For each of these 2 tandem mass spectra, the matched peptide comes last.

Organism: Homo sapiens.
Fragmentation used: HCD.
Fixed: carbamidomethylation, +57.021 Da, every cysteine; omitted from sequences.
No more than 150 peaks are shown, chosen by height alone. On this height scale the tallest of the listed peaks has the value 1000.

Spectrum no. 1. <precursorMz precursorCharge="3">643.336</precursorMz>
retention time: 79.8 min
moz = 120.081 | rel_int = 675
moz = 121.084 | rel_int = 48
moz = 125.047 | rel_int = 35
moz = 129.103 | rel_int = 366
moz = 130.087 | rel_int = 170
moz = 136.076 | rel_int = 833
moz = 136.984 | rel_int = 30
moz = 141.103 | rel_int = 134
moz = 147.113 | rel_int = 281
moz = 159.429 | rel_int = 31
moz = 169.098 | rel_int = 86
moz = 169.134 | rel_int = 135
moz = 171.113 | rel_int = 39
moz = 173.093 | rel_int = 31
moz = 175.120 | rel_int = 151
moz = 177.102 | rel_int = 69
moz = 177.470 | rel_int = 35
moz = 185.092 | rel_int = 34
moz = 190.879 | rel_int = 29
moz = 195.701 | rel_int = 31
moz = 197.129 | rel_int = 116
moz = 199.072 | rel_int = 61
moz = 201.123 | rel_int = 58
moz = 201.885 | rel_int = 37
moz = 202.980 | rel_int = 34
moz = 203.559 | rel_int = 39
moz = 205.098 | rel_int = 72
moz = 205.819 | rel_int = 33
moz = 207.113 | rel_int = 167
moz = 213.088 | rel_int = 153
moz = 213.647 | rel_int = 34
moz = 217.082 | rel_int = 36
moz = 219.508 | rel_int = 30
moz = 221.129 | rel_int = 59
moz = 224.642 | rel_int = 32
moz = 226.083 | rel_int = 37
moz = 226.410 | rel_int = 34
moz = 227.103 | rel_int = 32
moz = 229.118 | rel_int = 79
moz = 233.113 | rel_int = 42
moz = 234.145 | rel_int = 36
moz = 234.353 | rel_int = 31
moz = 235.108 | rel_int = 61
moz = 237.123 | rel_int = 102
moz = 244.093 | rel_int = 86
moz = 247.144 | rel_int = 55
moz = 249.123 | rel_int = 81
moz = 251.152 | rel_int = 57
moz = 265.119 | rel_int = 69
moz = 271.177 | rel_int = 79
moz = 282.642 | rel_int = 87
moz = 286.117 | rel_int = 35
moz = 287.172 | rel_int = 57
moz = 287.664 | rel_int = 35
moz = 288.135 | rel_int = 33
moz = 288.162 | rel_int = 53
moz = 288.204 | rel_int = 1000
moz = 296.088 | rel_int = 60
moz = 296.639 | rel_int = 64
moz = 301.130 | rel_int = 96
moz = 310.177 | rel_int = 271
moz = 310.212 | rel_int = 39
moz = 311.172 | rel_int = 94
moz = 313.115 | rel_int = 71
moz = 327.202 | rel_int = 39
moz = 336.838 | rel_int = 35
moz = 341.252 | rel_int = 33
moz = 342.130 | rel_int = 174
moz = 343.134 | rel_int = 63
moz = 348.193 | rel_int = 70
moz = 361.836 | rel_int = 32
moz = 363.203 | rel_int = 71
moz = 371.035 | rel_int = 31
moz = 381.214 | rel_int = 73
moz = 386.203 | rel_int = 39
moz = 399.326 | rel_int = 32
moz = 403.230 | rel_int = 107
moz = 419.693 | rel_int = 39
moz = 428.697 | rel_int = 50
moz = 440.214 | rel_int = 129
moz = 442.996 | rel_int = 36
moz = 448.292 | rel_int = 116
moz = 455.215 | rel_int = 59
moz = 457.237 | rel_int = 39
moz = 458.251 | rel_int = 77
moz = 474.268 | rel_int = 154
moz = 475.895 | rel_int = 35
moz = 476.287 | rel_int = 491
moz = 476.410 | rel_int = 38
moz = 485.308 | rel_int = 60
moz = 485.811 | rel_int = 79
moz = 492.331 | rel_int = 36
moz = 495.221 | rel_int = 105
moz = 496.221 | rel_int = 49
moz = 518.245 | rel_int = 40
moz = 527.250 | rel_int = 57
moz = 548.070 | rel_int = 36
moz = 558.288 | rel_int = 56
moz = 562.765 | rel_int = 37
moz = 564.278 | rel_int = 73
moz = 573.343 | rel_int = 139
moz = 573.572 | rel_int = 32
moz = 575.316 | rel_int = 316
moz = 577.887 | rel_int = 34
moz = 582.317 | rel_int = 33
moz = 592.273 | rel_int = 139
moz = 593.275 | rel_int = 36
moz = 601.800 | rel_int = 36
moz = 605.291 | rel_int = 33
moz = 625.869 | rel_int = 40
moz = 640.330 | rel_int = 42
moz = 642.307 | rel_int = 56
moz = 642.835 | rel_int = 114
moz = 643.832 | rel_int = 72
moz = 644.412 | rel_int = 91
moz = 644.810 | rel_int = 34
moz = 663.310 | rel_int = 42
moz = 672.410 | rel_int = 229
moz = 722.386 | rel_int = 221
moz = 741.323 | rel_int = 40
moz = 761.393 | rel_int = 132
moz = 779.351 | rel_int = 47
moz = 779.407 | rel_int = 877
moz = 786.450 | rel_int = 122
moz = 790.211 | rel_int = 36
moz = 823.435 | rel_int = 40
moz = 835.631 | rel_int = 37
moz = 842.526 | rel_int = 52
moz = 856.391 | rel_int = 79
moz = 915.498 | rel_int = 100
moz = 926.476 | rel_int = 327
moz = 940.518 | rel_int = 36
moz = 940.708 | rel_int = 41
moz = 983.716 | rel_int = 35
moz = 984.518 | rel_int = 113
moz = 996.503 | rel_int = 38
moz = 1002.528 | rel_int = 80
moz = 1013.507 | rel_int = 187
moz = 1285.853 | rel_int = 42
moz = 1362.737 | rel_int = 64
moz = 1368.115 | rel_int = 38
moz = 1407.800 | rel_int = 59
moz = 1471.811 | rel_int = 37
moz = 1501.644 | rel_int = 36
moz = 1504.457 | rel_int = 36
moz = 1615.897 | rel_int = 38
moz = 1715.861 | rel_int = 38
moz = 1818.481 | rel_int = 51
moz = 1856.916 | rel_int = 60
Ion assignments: 120.081 is Imm-F; 121.084 is Imm-F isotope; 136.076 is Imm-Y; 169.134 is int PV-CO; 173.093 is int TA; 175.120 is y1; 177.102 is int FG-CO; 197.129 is int PV; 199.072 is int ES-H2O; 201.123 is int DL-CO; 205.098 is int FG; 207.113 is int AY-CO; 217.082 is int ES; 221.129 is int FT-CO; 226.083 is int NE-H2O; 229.118 is int DL; 235.108 is int AY; 244.093 is int NE; 249.123 is int FT; 271.177 is y2-NH3; 287.172 is b5++; 288.162 is y5++; 288.204 is y2; 310.212 is int LPV; 311.172 is int PVN; 348.193 is int AYL; 363.203 is b3; 386.203 is y3-NH3; 403.230 is y3; 440.214 is int PVNE; 448.292 is a4; 457.237 is y4-NH3; 458.251 is b8++; 474.268 is y4; 476.287 is b4; 527.250 is int PVNES; 558.288 is y5-NH3; 573.343 is b5; 575.316 is y5; 644.412 is a6; 672.410 is b6; 722.386 is y6; 761.393 is y7-H2O; 779.407 is y7; 786.450 is b7; 915.498 is b8; 926.476 is y8; 984.518 is b9-H2O; 1002.528 is b9; 1013.507 is y9
Best match: KAYLPVNESFGFTADLR
Match probability: 0.99

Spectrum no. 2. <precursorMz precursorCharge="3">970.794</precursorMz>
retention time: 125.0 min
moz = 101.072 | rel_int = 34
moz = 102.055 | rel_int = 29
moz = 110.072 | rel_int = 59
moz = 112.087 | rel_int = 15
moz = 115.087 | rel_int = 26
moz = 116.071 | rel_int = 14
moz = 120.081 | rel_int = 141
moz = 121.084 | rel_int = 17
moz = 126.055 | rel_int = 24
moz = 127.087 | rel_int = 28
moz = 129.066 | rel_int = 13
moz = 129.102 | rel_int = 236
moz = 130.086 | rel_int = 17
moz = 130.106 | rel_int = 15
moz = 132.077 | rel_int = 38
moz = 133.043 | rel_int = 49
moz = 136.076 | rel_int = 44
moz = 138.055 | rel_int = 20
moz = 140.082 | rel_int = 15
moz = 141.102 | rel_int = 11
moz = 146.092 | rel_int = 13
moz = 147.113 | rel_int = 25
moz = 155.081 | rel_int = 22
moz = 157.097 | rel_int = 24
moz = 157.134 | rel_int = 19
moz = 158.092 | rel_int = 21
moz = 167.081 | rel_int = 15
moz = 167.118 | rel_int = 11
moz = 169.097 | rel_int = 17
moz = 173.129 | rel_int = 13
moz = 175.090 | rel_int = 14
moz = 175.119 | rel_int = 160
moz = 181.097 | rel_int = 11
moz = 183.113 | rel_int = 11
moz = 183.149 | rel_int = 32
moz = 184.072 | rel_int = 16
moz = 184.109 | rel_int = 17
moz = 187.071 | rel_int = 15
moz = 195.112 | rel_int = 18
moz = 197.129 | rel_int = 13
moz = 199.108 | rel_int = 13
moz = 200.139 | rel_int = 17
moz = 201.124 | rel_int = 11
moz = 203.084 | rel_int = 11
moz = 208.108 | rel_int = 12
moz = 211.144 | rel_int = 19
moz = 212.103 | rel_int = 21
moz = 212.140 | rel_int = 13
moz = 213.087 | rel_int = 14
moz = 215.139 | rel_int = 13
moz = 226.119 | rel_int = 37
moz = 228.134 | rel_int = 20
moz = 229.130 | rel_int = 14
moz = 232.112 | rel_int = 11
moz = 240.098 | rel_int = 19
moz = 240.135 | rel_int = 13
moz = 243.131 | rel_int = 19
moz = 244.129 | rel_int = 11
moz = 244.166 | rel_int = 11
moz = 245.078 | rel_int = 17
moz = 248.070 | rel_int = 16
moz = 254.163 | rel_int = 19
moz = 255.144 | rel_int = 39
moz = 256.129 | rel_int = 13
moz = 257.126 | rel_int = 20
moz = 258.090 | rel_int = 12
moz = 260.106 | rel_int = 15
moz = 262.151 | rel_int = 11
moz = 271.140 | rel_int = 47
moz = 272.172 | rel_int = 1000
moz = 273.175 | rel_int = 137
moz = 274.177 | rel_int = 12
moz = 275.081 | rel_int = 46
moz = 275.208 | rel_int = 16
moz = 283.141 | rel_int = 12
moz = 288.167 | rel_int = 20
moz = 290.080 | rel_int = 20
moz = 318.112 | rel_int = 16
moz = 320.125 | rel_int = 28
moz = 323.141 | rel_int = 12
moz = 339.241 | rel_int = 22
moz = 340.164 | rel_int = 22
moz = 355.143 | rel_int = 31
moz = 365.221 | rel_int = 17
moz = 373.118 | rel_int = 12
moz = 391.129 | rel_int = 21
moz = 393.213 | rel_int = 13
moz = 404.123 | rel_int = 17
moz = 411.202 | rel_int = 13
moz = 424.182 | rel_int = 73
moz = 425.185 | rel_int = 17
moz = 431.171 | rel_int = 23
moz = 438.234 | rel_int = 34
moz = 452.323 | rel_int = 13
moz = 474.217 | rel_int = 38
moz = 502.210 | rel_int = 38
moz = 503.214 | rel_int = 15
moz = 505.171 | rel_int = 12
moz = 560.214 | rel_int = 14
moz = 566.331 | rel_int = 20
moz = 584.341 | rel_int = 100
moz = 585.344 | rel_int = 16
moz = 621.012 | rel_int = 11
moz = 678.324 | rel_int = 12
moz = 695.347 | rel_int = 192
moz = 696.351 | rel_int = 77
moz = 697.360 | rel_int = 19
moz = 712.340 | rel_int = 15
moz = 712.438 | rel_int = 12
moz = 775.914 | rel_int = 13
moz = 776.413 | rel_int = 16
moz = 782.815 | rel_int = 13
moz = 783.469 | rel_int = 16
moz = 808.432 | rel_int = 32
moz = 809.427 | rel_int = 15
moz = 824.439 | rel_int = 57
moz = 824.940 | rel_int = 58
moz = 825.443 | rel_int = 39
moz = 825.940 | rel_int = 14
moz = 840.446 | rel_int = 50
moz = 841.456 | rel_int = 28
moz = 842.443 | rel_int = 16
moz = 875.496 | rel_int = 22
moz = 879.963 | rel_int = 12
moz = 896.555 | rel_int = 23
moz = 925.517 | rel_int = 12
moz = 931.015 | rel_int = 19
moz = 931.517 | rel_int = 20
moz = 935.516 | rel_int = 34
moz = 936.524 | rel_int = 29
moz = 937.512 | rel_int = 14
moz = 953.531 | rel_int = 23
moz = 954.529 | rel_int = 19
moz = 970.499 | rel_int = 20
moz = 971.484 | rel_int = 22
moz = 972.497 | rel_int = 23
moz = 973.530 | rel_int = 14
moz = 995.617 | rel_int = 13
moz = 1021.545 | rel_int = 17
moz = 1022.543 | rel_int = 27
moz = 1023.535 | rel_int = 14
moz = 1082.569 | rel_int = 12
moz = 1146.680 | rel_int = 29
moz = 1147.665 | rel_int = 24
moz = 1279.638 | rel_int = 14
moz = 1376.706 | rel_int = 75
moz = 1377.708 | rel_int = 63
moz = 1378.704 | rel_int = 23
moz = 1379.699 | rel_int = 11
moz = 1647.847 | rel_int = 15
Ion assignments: 101.072 is Imm-Q; 102.055 is Imm-E; 112.087 is Imm-R-NH3; 120.081 is Imm-F; 121.084 is Imm-F isotope; 129.102 is a2; 130.106 is a2 isotope; 133.043 is Imm-C(cam); 157.097 is b2; 158.092 is y1-NH3; 167.118 is int PP-CO; 175.119 is y1; 183.149 is int PL-CO; 184.109 is int PN-CO; 195.112 is int PP; 200.139 is int VQ-CO; 211.144 is int PL; 212.103 is int PN; 213.087 is int DP; 226.119 is int QP; 228.134 is int VQ; 229.130 is int QQ-CO; 232.112 is int CV-CO; 248.070 is int SC; 254.163 is y2-H2O; 255.144 is y2-NH3; 257.126 is int QQ; 258.090 is int PC; 260.106 is int CV; 271.140 is b3; 272.172 is y2; 273.175 is y2 isotope; 274.177 is y2 2nd isotope; 275.081 is int NC; 290.080 is int CE; 339.241 is int PLK; 355.143 is int PPC; 373.118 is int CET-H2O; 391.129 is int CET; 404.123 is int NCE; 424.182 is int PPND; 425.185 is int PPND isotope; 431.171 is b4; 452.323 is int PLKI; 502.210 is int PPCF; 503.214 is int PPCF isotope; 505.171 is int NCET; 560.214 is b5; 678.324 is y6-NH3; 695.347 is y6; 696.351 is y6 isotope; 697.360 is y6 2nd isotope; 775.914 is y13++; 776.413 is y13++ isotope; 808.432 is y7; 824.439 is y14++; 824.940 is y14++ isotope; 825.443 is y14++ 2nd isotope; 825.940 is y14++ 3rd isotope
Best match: GVNCETSCVQQPPCFPLKIPPNDPR
Match probability: 0.90